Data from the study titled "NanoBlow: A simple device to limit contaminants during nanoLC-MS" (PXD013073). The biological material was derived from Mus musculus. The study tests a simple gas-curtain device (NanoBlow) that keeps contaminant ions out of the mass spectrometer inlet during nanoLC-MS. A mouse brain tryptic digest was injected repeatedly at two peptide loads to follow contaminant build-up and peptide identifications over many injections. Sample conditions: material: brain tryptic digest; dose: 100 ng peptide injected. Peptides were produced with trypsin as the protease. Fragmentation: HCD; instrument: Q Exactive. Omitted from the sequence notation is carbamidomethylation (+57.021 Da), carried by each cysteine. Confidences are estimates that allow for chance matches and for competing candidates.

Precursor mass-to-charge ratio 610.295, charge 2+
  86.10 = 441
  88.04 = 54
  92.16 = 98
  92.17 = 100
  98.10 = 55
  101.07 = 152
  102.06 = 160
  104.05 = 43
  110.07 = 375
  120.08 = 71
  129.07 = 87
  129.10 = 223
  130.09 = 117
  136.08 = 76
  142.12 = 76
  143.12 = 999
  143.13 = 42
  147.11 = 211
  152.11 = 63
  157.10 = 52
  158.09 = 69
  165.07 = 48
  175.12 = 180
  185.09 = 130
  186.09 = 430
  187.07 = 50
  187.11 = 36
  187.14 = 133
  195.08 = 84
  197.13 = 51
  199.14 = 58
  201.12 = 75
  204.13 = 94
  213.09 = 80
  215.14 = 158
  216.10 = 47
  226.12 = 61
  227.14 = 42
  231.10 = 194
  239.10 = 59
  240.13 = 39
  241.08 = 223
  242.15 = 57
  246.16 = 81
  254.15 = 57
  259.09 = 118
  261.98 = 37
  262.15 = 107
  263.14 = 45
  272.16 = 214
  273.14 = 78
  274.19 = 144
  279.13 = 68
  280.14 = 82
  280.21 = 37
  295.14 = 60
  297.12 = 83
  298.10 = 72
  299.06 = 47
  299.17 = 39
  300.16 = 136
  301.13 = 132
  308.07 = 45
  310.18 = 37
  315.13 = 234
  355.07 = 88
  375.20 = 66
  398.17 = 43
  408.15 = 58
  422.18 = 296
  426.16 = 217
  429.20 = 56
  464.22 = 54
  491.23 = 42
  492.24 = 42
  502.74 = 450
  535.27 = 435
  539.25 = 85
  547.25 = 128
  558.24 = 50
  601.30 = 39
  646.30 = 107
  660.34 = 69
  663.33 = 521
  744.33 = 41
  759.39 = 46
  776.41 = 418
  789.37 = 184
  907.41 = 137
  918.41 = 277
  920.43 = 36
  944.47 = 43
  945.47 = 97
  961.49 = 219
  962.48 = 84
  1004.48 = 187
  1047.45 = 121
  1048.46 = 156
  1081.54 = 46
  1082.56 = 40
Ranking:
1. EEGQLQLCSR, 0.99
PTMs: only the fixed ones; Formula: C48H82N16O19S; Theoretical neutral mass: 1218.5663 Da; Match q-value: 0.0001; Protein: Glutamate receptor ionotropic, NMDA 1 (Grin1, P35438); Position in protein: 925-934; Species: Mus musculus; Order not fixed by the main ion series: G3-Q4
Explained peaks: 175.12 is y1; 262.15 is y2; 422.18 is y3; 535.27 is y4; 663.33 is y5; 776.41 is y6; 961.49 is y8; 259.09 is b2; 158.09 is y1-NH3; 646.30 is y5-NH3; 944.47 is y8-NH3; 241.08 is b2-H2O; 298.10 is b3-H2O; 426.16 is b4-H2O; 539.25 is b5-H2O; 102.06 is a1; 231.10 is a2; 297.12 is internal EGQ-H2O; 299.17 is internal GQL; 315.13 is internal EGQ; 86.10 is imm(L/I); 101.07 is imm(Q)